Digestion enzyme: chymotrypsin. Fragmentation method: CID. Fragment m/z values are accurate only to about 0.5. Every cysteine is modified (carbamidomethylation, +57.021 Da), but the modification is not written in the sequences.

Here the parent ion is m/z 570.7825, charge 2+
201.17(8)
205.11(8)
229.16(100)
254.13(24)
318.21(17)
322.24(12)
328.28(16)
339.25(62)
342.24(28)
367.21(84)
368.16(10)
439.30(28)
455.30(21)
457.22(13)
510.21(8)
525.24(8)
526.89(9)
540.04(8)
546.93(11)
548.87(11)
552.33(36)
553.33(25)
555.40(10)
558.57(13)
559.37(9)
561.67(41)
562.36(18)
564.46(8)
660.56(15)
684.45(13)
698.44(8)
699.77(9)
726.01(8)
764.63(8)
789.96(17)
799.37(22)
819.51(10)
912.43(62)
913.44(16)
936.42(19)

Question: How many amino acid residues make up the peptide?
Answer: Number of residues: 9.

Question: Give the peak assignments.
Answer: 205.11 is y1 +W, 455.30 is y3 +SY, 684.45 is y5 +TK, 799.37 is y6 +D, 912.43 is y7 +I, 229.16 is b2 +VE, 342.24 is b3 +I, 457.22 is b4 +D, 936.42 is b8, 439.30 is b4-H2O, 201.17 is a2, 561.67 is precursor-H2O 2+, 913.44 is y7 isotope

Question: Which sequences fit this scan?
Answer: VEIDTKSYW (85%); VELDTKSYW (10%)
These differ only by I and L, which have the same mass.

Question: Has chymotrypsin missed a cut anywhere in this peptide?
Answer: Cleavage was missed after Y8, for a total of 1.

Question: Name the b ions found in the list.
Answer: b2, b3, b4 and b8.